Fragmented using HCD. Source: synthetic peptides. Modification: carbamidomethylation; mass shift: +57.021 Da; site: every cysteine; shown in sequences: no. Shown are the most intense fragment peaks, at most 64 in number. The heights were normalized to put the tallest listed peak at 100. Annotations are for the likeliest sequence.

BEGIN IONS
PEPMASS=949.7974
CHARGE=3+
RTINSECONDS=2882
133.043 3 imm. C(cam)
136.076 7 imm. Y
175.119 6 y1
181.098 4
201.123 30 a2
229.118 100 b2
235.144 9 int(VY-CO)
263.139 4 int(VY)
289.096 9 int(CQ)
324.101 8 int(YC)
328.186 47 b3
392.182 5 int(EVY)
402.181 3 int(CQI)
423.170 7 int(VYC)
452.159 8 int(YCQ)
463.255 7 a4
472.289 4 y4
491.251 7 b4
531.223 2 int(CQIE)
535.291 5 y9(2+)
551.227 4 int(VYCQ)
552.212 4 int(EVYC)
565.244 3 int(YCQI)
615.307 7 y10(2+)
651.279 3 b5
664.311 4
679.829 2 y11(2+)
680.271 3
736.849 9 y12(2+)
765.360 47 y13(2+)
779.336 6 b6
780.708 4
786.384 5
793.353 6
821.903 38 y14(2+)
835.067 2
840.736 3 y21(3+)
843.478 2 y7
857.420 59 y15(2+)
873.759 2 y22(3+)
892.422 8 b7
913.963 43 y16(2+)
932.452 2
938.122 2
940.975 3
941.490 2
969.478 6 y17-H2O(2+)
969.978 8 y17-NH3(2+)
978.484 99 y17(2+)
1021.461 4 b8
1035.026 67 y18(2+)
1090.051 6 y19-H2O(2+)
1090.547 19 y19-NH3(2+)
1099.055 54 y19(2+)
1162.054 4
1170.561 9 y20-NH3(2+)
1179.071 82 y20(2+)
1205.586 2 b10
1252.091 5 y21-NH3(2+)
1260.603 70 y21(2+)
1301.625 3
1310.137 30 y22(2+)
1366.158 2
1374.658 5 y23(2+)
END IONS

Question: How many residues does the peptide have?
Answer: It contains 24 residues.

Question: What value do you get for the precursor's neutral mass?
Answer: Evaluating 3 × (m/z − 1.00728) gives 2846.370 Da.

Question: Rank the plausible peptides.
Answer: VEVYCQIELALGNECPERSQPSLR
Certainty: high
Not ruled out: none close